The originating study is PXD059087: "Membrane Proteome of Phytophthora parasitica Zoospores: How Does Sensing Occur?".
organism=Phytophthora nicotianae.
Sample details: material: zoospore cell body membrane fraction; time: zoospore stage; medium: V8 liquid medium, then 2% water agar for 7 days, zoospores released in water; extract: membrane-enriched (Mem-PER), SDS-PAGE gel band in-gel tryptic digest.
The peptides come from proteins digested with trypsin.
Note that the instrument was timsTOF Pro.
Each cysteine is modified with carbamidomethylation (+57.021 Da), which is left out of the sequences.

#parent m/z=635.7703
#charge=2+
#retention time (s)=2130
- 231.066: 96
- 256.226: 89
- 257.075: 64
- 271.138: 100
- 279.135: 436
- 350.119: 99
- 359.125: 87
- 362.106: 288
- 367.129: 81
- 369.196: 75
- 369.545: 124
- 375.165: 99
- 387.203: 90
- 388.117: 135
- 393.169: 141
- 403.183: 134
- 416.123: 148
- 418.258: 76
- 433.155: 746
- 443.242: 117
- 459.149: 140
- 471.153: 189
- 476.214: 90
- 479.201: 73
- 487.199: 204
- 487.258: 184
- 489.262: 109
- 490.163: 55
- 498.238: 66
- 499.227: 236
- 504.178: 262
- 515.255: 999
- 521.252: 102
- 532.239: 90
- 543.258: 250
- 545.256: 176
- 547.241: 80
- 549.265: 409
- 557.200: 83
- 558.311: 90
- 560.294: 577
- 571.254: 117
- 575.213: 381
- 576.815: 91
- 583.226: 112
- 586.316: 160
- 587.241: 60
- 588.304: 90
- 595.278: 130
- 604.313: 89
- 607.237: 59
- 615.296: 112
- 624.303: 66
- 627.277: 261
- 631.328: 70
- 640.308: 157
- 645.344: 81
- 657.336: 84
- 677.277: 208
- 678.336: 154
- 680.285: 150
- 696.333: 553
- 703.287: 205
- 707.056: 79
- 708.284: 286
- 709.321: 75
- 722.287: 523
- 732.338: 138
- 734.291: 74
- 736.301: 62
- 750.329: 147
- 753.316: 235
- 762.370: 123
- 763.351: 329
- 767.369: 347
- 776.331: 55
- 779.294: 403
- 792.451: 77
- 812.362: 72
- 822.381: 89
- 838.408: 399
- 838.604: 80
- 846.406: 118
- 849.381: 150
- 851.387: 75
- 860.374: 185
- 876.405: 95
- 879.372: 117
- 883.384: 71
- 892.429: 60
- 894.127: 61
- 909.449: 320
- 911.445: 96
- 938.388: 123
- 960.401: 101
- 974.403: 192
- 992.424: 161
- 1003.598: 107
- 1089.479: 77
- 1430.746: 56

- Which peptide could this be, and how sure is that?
    DDMAAAFGVNPY | 0.99

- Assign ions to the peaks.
  int(GVN) 271.138, y2 279.135, b3 362.106, y3-H2O 375.165, y3 393.169, b5 504.178, y5-NH3 532.239, y5 549.265, b6-H2O 557.200, b6 575.213, y6 696.333, b7 722.287, y7 767.369, b8 779.294, y8 838.408, b9-H2O 860.374, y9-NH3 892.429, y9 909.449, b10-H2O 974.403, b10 992.424, b11 1089.479

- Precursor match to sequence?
  Theory gives m/z 635.7741; the error is then -5.9 ppm.